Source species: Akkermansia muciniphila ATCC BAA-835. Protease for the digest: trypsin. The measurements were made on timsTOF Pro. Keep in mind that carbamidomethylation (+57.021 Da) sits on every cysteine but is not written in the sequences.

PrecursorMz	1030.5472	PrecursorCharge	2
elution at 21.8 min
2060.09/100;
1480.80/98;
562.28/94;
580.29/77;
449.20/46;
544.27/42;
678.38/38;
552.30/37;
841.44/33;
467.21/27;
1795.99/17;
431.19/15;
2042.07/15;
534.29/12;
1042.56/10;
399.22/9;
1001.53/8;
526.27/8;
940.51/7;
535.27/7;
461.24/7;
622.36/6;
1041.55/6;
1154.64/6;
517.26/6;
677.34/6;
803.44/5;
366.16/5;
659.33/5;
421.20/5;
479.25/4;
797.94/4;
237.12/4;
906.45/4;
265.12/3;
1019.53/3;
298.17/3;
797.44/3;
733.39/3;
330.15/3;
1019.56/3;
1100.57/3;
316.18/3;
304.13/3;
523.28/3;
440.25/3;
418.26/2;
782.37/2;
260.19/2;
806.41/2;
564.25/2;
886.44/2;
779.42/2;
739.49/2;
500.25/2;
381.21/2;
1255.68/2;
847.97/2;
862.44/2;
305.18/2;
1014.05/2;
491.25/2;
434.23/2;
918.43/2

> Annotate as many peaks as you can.
  418.26 y4
  678.38 y6 +PY
  841.44 y7 +Y
  940.51 y8 +V
  1041.55 y9 +T
  1154.64 y10 +L
  1255.68 y11 +T
  1480.80 y13 +PQ
  797.44 y14²⁺ +L
  847.97 y15²⁺ +T
  1795.99 y16 +T
  265.12 b2 +TY
  366.16 b3 +T
  467.21 b4 +T
  580.29 b5 +L
  677.34 b6 +P
  906.45 b8 +QT
  1019.53 b9 +L
  449.20 b4-H2O
  562.28 b5-H2O
  659.33 b6-H2O
  1001.53 b9-H2O
  237.12 a2
  552.30 a5
  2060.09 p
  298.17 internal TTL-H2O
  316.18 internal TTL
  440.25 internal TLPQ
  479.25 internal YTTL
  797.94 y14²⁺ 13C

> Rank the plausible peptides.
TYTTLPQTLTVYPYSAIK
Estimated probability: 99%
Also possible: none

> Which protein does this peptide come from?
TPR repeat-containing protein (Amuc_1776, B2UMN8), residues 111 to 128.

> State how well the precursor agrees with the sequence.
The error is -3.8 ppm, given a calculated m/z of 1030.5512.

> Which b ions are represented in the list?
b2, b3, b4, b5, b6, b8 and b9.

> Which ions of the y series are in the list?
y4, y6, y7, y8, y9, y10, y11, y13, y14, y15 and y16.